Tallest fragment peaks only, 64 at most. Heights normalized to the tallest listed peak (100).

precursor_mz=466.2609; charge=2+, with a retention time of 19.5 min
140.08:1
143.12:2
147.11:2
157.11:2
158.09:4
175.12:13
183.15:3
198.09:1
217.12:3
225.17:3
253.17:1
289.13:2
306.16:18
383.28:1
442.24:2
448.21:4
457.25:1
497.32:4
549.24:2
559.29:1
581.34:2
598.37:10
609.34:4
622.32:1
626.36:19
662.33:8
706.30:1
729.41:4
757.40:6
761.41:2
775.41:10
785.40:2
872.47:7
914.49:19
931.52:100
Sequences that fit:
1. RILNEMR [near certain, 99%]
Modified residues: none
Chemical formula: C38H70N14O11S
Calculated mass: 930.5069 Da
Precursor mass error: +0.4 ppm
Share of listed intensity explained: 79%
Backbone bonds with an ion: 6 of 6
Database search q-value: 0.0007
Termini: one end was not made by the enzyme
Annotated peaks:
- 175.12: y(1)
- 306.16: y(2)
- 549.24: y(4)
- 662.33: y(5)
- 775.41: y(6)
- 383.28: b(3)
- 497.32: b(4)
- 626.36: b(5)
- 757.40: b(6)
- 157.11: y(1)-H2O
- 158.09: y(1)-NH3
- 289.13: y(2)-NH3
- 253.17: b(2)-NH3
- 609.34: b(5)-NH3
- 598.37: a(5)
- 729.41: a(6)
- 457.25: p-H2O^2
- 931.52: p

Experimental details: Biological source: Homo sapiens. Sample details: material: laser-microdissected glomeruli (FFPE kidney biopsy); clinical group: dense deposit disease. Cleaved with trypsin.